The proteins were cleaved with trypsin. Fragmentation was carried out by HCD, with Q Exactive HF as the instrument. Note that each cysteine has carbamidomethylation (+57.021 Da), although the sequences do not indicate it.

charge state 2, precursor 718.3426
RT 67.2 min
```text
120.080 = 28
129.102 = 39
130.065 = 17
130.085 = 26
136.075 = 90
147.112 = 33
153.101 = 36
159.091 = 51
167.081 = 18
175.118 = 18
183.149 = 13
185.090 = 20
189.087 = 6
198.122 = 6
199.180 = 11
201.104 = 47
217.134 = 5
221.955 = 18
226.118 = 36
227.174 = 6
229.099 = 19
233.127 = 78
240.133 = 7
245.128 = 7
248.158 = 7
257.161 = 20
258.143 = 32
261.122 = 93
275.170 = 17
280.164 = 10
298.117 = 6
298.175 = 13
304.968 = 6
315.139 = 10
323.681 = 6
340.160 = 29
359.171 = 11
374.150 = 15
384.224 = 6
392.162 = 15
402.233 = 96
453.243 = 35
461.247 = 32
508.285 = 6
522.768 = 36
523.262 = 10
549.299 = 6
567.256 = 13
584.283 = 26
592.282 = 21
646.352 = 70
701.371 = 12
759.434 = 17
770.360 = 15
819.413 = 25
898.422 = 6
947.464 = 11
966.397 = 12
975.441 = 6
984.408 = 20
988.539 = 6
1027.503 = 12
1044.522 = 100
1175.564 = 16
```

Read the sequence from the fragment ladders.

The neutral mass of the precursor (m/z 718.3426, 2+) is 1434.671 Da.

y series, C-terminal end first, starting from the mass of water plus a proton (19.018):
y1 147.112: +128.094 = K
y2 275.170: +128.058 = Q
y3 461.247: +186.077 = W
y4 592.282: +131.035 = M
y6 819.413: +227.131 = a gap that fits A + R, or L/I + N, or Q + V (order open)
y7 947.464: +128.051 = Q
y8 1044.522: +97.058 = P
y9 1175.564: +131.042 = M
From the end of the y ladder to the whole peptide (MH+): 260.11 = a gap that fits L/I + M(+15.99), or P + Y (order open)

b series, N-terminal end first, starting from the mass of a proton (1.007):
b2 261.122: +260.115 = a gap that fits L/I + M(+15.99), or P + Y (order open)
b3 392.162: +131.040 = M
b ion 975.441: +583.279 = a stretch of undetermined residues
From the last b ion up to MH+ less water: 442.23 = a stretch of undetermined residues

Partial sequence: (260.115 Da)MPQ(227.131 Da)MWQK.

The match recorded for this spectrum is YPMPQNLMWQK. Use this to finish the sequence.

Gap 260.115 -> YP (260.116)
Gap 227.131 -> NL (227.127)
Calculated mass 1434.679 Da; observed 1434.671 Da.

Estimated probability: 99%
Explained peaks:
- 129.102: y1-H2O
- 130.085: y1-NH3
- 136.075: Y immonium
- 147.112: y1
- 159.091: W immonium
- 198.122: internal PQ-CO
- 201.104: internal PM-CO
- 217.134: internal LM-CO
- 226.118: internal PQ
- 229.099: internal PM
- 233.127: a2
- 245.128: internal LM
- 257.161: y2-H2O
- 258.143: y2-NH3
- 261.122: b2
- 275.170: y2
- 340.160: internal PQN
- 359.171: internal NLM
- 374.150: b3-H2O
- 392.162: b3
- 453.243: internal PQNL
- 461.247: y3
- 522.768: y8(2+)
- 584.283: internal PQNLM
- 592.282: y4
- 770.360: internal PQNLMW
- 819.413: y6
- 947.464: y7
- 975.441: b8
- 1027.503: y8-NH3
- 1044.522: y8
- 1175.564: y9